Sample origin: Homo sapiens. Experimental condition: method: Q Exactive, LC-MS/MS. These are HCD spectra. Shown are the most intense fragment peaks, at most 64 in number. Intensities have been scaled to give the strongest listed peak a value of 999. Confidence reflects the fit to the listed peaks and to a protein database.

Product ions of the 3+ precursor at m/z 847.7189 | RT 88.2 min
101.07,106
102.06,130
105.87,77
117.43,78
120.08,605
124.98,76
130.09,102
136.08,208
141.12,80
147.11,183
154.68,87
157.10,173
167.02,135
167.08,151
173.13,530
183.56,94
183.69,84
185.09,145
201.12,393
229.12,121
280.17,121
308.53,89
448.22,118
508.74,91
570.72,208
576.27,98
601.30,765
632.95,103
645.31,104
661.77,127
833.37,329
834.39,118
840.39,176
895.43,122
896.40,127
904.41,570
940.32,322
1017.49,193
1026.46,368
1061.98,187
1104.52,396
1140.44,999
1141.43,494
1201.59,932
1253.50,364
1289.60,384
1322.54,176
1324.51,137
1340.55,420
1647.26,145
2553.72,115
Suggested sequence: TVAEHDDQEDISPSLAEQQWDK [99%]
PTMs: none; Calculated mass: 2540.1303 Da; Precursor mass error: +1.8 ppm; Bonds covered: 11 of 21; From protein: Glycerol-3-phosphate acyltransferase 1, mitochondrial (GPAM, Q9HCL2); Organism: Homo sapiens; Neutral mass: 2540.135 Da
Peak assignments: 101.07 (imm Q), 102.06 (imm E), 130.09 (y1-NH3), 147.11 (y1), 157.10 (int(SP-CO)), 167.08 (int(SP-H2O)), 173.13 (a2), 185.09 (int(SP)), 201.12 (b2), 229.12 (int(DI)), 448.22 (y3), 570.72 (b10++), 576.27 (y4), 601.30 (y10++), 661.77 (b12-H2O++), 833.37 (y6), 904.41 (y7), 1017.49 (y8), 1061.98 (y18-H2O++), 1104.52 (y9), 1140.44 (b10), 1201.59 (y10), 1253.50 (b11), 1322.54 (b12-H2O), 1340.55 (b12)